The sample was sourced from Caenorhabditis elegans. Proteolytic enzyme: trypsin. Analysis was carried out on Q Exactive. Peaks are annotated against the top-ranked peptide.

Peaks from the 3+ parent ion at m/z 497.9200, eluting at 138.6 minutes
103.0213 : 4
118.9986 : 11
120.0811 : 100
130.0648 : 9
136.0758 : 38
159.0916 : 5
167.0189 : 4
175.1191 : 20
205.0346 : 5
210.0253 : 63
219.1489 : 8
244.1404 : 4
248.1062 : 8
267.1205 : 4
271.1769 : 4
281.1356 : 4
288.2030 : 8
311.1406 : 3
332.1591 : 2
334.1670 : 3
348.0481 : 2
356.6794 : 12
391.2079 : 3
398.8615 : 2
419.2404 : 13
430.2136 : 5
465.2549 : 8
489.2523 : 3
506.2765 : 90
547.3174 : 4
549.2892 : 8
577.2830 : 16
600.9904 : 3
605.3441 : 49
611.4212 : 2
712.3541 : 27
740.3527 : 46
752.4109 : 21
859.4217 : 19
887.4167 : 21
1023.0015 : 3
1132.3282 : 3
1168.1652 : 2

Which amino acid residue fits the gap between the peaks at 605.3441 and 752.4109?
The spacing comes out at 147.0668. That corresponds to phenylalanine (F), residue mass 147.0684.

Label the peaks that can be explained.
175.1191 y1 +R | 288.2030 y2 +L | 419.2404 y3 +M | 506.2765 y4 +S | 605.3441 y5 +V | 752.4109 y6 +F | 244.1404 b2 +SR | 391.2079 b3 +F | 577.2830 b4 +W | 740.3527 b5 +Y | 887.4167 b6 +F | 271.1769 y2-NH3 | 489.2523 y4-NH3 | 549.2892 a4 | 712.3541 a5 | 859.4217 a6 | 311.1406 YF internal | 120.0811 immonium F | 136.0758 immonium Y | 159.0916 immonium W

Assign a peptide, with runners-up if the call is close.
1. SRFWYFVSMLR [90%]